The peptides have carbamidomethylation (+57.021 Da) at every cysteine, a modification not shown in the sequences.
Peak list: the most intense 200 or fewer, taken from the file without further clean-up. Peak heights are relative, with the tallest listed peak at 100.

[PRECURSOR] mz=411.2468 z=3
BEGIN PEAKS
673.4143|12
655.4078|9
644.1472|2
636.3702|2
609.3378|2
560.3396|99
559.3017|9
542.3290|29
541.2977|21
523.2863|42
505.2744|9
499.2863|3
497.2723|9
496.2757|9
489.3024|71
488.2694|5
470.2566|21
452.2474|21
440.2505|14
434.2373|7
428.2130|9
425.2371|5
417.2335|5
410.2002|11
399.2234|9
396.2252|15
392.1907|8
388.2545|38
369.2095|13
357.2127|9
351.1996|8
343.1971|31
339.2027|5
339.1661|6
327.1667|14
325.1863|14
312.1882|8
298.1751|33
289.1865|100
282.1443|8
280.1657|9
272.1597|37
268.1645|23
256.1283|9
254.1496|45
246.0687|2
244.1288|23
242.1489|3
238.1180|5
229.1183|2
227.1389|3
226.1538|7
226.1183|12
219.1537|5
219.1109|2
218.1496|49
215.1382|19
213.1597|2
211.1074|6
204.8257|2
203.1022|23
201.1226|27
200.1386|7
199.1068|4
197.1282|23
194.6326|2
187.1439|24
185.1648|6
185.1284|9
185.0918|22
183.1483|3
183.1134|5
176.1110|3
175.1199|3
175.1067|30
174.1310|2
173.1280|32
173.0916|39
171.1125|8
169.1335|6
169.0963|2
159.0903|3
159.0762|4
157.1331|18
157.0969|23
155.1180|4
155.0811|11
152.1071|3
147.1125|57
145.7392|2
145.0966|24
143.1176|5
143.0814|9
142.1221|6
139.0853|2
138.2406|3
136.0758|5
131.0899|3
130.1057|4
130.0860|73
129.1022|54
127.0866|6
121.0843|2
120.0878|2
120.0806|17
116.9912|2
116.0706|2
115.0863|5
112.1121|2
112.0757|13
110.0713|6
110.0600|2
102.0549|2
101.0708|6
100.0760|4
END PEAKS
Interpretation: TTLTAAIATVAAK - 99%
Modified residues: none | Molecular formula: C54H98N14O18 | Intensity explained: 67% | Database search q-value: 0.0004 | Measured neutral mass: 1230.719 Da | Residues the ladder does not order: L3-T4
Assignments: 147.1125: y1 +K, 218.1496: y2 +A, 289.1865: y3 +A, 145.0966: y3²⁺, 388.2545: y4 +V, 194.6326: y4²⁺, 489.3024: y5 +T, 560.3396: y6 +A, 203.1022: b2 +TT, 417.2335: b4 +LT, 488.2694: b5 +A, 559.3017: b6 +A, 129.1022: y1-H2O, 130.0860: y1-NH3, 200.1386: y2-H2O, 201.1226: y2-NH3, 272.1597: y3-NH3, 542.3290: y6-H2O, 655.4078: y7-H2O, 185.0918: b2-H2O, 298.1751: b3-H2O, 399.2234: b4-H2O, 470.2566: b5-H2O, 541.2977: b6-H2O, 175.1067: a2, 115.0863: internal AA-CO, 143.0814: internal AA, 143.1176: internal VA-CO, 155.0811: internal TA-H2O, 157.1331: internal AI-CO, 171.1125: internal VA, 173.0916: internal TA, 185.1284: internal AI, 187.1439: internal TL-CO, 197.1282: internal TL-H2O, 215.1382: internal TL, 226.1183: internal TAA-H2O, 242.1489: internal VAA, 244.1288: internal TAA, 343.1971: internal ATVA, 357.2127: internal LTAA, 130.1057: y1-H2O+i, 131.0899: y1-NH3+i, 176.1110: a2+i, 219.1537: y2+i

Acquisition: Digestion protease: trypsin. Acquired on Q Exactive. Multiply charged fragments may be listed at their singly charged m/z, since the data were charge-deconvoluted.